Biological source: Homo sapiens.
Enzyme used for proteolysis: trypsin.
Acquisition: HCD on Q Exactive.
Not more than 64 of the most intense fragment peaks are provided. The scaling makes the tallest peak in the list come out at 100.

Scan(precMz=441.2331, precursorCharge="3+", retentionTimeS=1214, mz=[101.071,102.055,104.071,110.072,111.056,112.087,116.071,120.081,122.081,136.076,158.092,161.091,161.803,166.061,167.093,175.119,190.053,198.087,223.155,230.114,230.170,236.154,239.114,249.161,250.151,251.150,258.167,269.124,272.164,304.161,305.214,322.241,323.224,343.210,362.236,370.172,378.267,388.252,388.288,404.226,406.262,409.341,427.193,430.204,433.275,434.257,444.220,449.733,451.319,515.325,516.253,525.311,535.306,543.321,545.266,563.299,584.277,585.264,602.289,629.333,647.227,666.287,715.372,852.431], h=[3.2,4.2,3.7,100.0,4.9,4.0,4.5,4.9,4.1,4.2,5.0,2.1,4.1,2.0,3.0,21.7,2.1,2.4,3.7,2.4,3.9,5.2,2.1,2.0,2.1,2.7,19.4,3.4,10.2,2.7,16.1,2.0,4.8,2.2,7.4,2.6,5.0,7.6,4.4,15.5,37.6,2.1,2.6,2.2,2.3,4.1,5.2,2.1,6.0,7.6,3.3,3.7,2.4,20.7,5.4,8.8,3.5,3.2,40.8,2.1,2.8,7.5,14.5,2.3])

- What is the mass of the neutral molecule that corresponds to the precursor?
  The neutral mass is 1320.677 Da, from (m/z − 1.00728) × 3.

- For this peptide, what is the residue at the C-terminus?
  R (arginine).

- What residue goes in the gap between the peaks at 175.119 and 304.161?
  The observed gap, 129.042, agrees with the residue mass of glutamate (E), 129.043.

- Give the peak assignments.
  175.119 [y1+ +R] | 304.161 [y2+ +E] | 666.287 [y6+] | 406.262 [b1+ +(tmtpro)-T] | 543.321 [b2+ +H] | 272.164 [b2++] | 158.092 [y1-NH3+] | 444.220 [y4-CH4SO+] | 545.266 [y5-CH4SO+] | 602.289 [y6-CH4SO+] | 715.372 [y7-CH4SO+] | 852.431 [y8-CH4SO+] | 525.311 [b2-H2O+] | 378.267 [a1+] | 515.325 [a2+] | 223.155 [internal-HL-CO] | 251.150 [internal-HL] | 102.055 [Imm-E] | 110.072 [Imm-H] | 112.087 [Imm-R-NH3] | 305.214 [whole tag]

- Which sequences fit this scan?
  (tmtpro)-THLGTGM(ox)ER (99%)

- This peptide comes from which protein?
  Focal adhesion kinase 1 (PTK2, Q05397), residues 20 to 28.